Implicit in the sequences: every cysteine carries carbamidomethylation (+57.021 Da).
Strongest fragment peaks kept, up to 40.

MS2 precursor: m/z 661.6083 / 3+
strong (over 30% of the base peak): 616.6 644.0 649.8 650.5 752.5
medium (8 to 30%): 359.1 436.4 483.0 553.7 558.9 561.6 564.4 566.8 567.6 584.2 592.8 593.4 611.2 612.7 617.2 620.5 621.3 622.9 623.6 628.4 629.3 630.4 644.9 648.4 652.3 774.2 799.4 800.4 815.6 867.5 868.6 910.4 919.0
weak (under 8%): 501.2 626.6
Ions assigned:
mz,ion
436.4,y4
564.4,y5 +Q
752.5,y7 +ST
867.5,y8 +D
592.8,y11++ +SDD
815.6,y15++
501.2,b4
799.4,b7 +KGI
558.9,b10++ +SDD
616.6,b11++ +D
919.0,b17++
648.4,y6-NH3
567.6,b11-H3PO4++
611.2,b12-H3PO4++ or b5-H2O
800.4,b7 isotope
868.6,y8 isotope
Shortlist: {"ADS[Phospho]FKGISDDDSTQTGMK": "almost certain"}
Error: +2.7 ppm
Matched intensity: 33%
Cleavages seen: 8 of 17
Taxon: Arabidopsis thaliana
Order not fixed by the main ion series: A1-S3, K5-I7, S8-D10, S12-T13, T15-M17

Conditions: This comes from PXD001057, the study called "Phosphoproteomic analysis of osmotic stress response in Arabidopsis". The sample was prepared from Arabidopsis thaliana. The study identifies Arabidopsis proteins whose phosphorylation changes quickly after hyperosmotic stress (5 min of 0.3 M mannitol). Discovery runs used reciprocal 15N metabolic labeling, each run mixing a treated and a control sample. SCX fractions of the soluble fraction were TiO2-enriched and analysed on an LTQ Orbitrap; targeted SRM validation was done separately. Experimental condition: strain: Columbia-0; genotype: wild type; time: 10 d growth, 5 min treatment; medium: modified Murashige and Skoog liquid medium with 1% sucrose; extract: soluble fraction, phosphopeptides enriched by TiO2; fraction: SCX fraction 8. Measurements were performed with LTQ Orbitrap as the instrument. Expect fragment mass errors of up to 0.5 m/z.